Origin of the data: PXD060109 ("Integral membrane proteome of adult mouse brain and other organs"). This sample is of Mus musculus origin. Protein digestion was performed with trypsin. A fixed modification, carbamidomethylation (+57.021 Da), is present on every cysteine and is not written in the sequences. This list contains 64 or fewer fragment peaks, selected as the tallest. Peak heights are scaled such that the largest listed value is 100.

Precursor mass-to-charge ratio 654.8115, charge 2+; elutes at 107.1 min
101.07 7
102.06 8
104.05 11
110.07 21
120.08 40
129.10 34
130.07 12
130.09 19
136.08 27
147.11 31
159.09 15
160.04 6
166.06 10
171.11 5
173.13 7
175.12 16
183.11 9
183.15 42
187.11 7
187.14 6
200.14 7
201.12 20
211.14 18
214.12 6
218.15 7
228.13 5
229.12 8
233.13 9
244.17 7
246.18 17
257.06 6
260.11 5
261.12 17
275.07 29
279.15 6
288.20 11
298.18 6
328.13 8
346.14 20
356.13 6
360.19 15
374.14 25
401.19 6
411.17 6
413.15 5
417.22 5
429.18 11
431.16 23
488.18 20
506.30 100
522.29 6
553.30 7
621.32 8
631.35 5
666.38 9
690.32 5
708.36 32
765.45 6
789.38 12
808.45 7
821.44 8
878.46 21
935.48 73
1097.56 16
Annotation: 147.11 y1; 246.18 y2; 506.30 y4; 621.32 y5; 708.36 y6; 821.44 y7; 878.46 y8; 935.48 y9; 160.04 b1; 275.07 b2; 374.14 b3; 431.16 b4; 488.18 b5; 129.10 y1-H2O; 130.09 y1-NH3; 257.06 b2-H2O; 356.13 b3-H2O; 413.15 b4-H2O; 346.14 a3; 171.11 internal GL; 173.13 internal LS-CO; 183.11 internal LS-H2O; 201.12 internal LS; 214.12 internal VGG; 228.13 internal GGL; 233.13 internal PY-CO; 261.12 internal PY; 360.19 internal PYV; 104.05 M immonium; 136.08 Y immonium
Ranked matches: {"[+27.9949]-MDVGGLSDPYVK": "85%", "none of these": "15%"}
Mods: formylation on the N-terminus
Calculated monoisotopic mass: 1307.6068 Da
Error: +1.3 ppm
Matched intensity: 63%
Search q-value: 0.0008
Precursor neutral mass: 1307.608 Da